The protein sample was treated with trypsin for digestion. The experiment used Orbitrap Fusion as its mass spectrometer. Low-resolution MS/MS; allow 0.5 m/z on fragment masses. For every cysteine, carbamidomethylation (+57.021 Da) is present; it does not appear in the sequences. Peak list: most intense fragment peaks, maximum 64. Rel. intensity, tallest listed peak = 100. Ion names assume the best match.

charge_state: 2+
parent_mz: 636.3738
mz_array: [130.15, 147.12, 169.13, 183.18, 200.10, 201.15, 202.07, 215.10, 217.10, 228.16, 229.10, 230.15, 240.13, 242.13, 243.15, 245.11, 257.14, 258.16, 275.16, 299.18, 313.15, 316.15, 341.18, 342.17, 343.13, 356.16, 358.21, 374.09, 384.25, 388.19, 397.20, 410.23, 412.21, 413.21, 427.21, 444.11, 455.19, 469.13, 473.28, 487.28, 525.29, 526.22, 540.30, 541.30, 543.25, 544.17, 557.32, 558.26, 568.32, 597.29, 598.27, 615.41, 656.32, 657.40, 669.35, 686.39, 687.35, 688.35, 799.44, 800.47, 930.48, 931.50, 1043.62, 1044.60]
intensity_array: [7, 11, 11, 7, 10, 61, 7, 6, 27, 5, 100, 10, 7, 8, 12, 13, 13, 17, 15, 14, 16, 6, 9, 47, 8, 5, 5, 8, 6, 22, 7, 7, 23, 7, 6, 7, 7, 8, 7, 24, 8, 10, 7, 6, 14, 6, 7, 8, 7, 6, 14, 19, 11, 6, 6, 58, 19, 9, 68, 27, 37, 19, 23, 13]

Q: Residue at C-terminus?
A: Lysine [K].

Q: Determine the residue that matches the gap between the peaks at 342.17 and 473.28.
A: Taking the difference yields 131.11, in agreement with methionine (M), residue mass 131.04.

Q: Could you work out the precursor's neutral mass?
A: A neutral mass of 1270.733 Da follows from (m/z − 1.00728) × 2.

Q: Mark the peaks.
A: y1 at 147.12, y2 at 275.16, y3 at 388.19, y4 at 487.28, y5 at 615.41, y6 at 686.39, y7 at 799.44, y8 at 930.48, y9 at 1043.62, b2 at 229.10, b3 at 342.17, b4 at 473.28, y1-NH3 at 130.15, y2-H2O at 257.14, y2-NH3 at 258.16, y5-H2O at 597.29, y6-NH3 at 669.35, b4-H2O at 455.19, b5-H2O at 568.32, a2 at 201.15, a5 at 558.26, y6 iso1 at 687.35, y7 iso1 at 800.47, y8 iso1 at 931.50, y9 iso1 at 1044.60

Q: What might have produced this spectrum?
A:
1. VELMLAQVLQK, probability 0.99

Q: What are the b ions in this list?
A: b2, b3 and b4.